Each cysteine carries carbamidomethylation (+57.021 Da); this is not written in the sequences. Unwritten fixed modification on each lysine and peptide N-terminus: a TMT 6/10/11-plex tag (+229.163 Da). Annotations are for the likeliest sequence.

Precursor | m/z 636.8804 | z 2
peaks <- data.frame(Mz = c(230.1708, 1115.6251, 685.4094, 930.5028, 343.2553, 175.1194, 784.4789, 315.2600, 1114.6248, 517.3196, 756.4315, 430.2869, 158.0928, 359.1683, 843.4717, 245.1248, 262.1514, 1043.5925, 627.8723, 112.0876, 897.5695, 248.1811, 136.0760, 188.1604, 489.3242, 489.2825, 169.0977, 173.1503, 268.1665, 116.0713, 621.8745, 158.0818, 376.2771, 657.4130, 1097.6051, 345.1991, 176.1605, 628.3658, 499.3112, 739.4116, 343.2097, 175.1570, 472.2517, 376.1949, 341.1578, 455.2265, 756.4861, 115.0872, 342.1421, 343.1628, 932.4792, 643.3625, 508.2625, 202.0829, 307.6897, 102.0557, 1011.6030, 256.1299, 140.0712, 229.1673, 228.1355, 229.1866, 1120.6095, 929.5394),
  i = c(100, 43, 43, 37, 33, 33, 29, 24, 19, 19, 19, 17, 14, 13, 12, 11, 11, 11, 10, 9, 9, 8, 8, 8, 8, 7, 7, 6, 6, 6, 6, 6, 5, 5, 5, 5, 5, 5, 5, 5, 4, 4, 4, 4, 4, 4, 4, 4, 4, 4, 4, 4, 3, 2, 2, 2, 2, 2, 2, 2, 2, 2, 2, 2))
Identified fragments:
175.1194 y1 +R
262.1514 y2 +S
376.1949 y3 +N
489.2825 y4 +I
756.4315 y7 +PAV
843.4717 y8 +S
930.5028 y9 +S
343.2553 b1 +L
430.2869 b2 +S
517.3196 b3 +S
685.4094 b5 +PA
784.4789 b6 +V
897.5695 b7 +I
1011.6030 b8 +N
158.0928 y1-NH3
245.1248 y2-NH3
359.1683 y3-NH3
472.2517 y4-NH3
739.4116 y7-NH3
499.3112 b3-H2O
315.2600 a1
489.3242 a3
657.4130 a5
756.4861 a6
627.8723 precursor-H2O++
628.3658 precursor-NH3++
169.0977 int. PA
202.0829 int. NS
228.1355 int. IN
256.1299 int. SPA
268.1665 int. PAV
343.1628 int. SSPA
112.0876 imm R-NH3
230.1708 intact tag
Match: LSSPAVINSR
Assignment confidence: very high
Modifications: only the fixed ones | Calculated mass: 1271.7400 Da | Precursor mass error: +4.9 ppm | Explained intensity: 73% | Measured neutral mass: 1271.746 Da

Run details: Digestion of the proteins employed trypsin. Instrument: Q Exactive HF.